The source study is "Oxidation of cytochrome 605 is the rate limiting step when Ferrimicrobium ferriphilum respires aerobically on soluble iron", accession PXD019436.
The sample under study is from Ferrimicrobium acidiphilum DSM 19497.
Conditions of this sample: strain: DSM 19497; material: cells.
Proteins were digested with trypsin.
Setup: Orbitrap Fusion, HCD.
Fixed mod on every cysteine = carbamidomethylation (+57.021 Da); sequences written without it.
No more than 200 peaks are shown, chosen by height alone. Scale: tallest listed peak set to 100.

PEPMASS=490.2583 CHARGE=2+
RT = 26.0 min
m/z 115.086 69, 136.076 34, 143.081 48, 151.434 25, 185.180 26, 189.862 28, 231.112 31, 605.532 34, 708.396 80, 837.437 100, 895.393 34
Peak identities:
708.40: y6
837.44: y7 +E
143.08: b2 +AA
115.09: a2
Possible sequences: {"AAEFSEVVK": 0.90}
PTMs: none; Matched intensity: 59%; Bonds covered: 2 of 8; Species: Ferrimicrobium acidiphilum; Measured neutral mass: 978.502 Da; Residues whose order the peaks leave open: F4-K9